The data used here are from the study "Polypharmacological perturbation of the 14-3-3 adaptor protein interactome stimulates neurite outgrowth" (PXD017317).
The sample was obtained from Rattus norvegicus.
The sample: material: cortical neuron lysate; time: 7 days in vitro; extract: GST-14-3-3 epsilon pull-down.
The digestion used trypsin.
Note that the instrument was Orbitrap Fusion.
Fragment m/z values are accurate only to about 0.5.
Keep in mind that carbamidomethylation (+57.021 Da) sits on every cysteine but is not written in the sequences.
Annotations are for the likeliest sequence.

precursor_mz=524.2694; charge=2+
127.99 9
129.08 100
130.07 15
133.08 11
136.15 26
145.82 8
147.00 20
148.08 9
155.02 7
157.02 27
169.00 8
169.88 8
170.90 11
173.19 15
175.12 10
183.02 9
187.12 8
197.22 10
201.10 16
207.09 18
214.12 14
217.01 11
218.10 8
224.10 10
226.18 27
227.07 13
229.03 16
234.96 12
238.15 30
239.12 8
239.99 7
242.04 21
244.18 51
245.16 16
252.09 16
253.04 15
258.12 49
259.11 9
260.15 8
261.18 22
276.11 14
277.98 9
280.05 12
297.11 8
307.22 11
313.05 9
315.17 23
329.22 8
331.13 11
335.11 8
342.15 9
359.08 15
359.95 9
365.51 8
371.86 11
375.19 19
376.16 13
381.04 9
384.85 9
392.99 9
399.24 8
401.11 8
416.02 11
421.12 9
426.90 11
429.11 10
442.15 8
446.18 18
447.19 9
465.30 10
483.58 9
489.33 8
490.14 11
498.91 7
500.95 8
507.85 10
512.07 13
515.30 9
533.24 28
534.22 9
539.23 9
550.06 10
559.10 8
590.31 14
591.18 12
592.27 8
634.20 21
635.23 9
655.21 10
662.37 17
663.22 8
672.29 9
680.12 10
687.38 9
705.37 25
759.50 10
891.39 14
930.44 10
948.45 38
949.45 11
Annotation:
mz,ion
129.08,a_2+
147.00,y_1+
157.02,b_2+
214.12,b_3+
258.12,y_2-H2O+ or y_5-H2O++
276.11,y_2+
375.19,y_3+
446.18,y_4+
533.24,y_5+
534.22,y_5+ isotope
634.20,y_6+
635.23,y_6+ isotope
655.21,b_8-H2O+
705.37,y_7+
891.39,y_9+
930.44,y_10-H2O+
948.45,y_10+
949.45,y_10+ isotope
Peptide: VGGEATSAVEK
Reliability: very strong, 99%
Formula: C43H74N12O18
Calculated monoisotopic mass: 1046.5244 Da
Error: -0.1 ppm
Bonds covered: 10 of 10
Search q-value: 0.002
Measured neutral mass: 1046.524 Da
Stretches of unproven order: none